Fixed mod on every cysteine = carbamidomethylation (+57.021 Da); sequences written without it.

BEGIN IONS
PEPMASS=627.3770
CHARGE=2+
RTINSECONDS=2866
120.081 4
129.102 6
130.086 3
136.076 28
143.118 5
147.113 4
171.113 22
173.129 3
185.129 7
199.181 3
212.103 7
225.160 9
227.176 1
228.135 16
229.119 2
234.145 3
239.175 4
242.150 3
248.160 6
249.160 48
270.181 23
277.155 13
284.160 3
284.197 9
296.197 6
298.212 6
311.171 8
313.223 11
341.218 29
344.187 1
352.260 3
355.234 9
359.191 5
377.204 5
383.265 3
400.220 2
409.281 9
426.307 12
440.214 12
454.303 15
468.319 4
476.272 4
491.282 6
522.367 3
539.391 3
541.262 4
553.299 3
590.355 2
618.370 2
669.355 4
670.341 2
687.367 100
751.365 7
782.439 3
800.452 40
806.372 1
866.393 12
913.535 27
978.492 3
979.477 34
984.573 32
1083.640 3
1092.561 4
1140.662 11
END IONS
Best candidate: IGVALLPNVETK
Posterior probability: 0.99
PTMs: none
Precursor error: +0.3 ppm
Backbone bonds with an ion: 10 of 11
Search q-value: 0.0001
Neutral mass: 1252.739 Da
Order not fixed by the main ion series: P7-N8
Ions assigned: 147.11 y1; 248.16 y2; 377.20 y3; 476.27 y4; 687.37 y6; 344.19 y6 2+; 800.45 y7; 913.54 y8; 984.57 y9; 1083.64 y10; 1140.66 y11; 171.11 b2; 270.18 b3; 341.22 b4; 454.30 b5; 129.10 y1-H2O; 130.09 y1-NH3; 359.19 y3-H2O; 669.36 y6-H2O; 670.34 y6-NH3; 782.44 y7-H2O; 143.12 a2; 313.22 a4; 426.31 a5; 618.37 precursor-H2O 2+; 185.13 int AL; 199.18 int LL-CO; 212.10 int PN; 227.18 int LL; 228.14 int GVA; 229.12 int VE; 284.20 int VAL; 298.21 int ALL; 311.17 int PNV; 440.21 int PNVE; 541.26 int PNVET

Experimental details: Sample species: Synechocystis sp. PCC 6803 substr. GT-I. The digestion used trypsin. The mass spectrometer used was Q Exactive HF, with HCD as the fragmentation method.